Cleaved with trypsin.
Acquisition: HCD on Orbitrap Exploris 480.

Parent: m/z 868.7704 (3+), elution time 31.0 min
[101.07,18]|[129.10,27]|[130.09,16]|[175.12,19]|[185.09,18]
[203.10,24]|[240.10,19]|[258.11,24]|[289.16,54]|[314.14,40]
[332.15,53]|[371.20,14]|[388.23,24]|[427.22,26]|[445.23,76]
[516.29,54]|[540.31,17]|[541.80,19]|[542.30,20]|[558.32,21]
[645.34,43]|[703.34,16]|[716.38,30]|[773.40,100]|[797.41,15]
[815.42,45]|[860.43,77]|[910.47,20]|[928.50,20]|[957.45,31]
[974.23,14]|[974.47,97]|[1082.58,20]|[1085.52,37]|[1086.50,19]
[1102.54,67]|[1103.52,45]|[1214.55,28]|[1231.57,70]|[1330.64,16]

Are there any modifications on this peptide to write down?
The answer is no.

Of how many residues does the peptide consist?
A total of 24 residues.

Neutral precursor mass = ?
2603.289 Da, the result of (m/z minus 1.00728) times 3.

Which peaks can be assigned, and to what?
- 175.12: y1 +R
- 289.16: y2 +N
- 388.23: y3 +V
- 516.29: y4 +Q
- 645.34: y5 +E
- 716.38: y6 +A
- 773.40: y7 +G
- 860.43: y8 +S
- 974.47: y9 +N
- 1102.54: y10 +Q
- 1231.57: y11 +E
- 1330.64: y12 +V
- 203.10: b2 +TT
- 332.15: b3 +E
- 445.23: b4 +L
- 558.32: b5 +I
- 815.42: b7 +QE
- 928.50: b8 +I
- 957.45: y9-NH3
- 1085.52: y10-NH3
- 1214.55: y11-NH3
- 185.09: b2-H2O
- 314.14: b3-H2O
- 427.22: b4-H2O
- 540.31: b5-H2O
- 797.41: b7-H2O
- 1082.58: b10-H2O
- 240.10: int(QE-H2O)
- 258.11: int(QE)
- 371.20: int(IQE)
- 101.07: imm. Q

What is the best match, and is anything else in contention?
#1 TTELIQEITASSVEQNSGAEQVNR - almost certain

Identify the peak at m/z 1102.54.
That peak, m/z 1102.54, is y10: the last 10 residues (QNSGAEQVNR), charge 1+.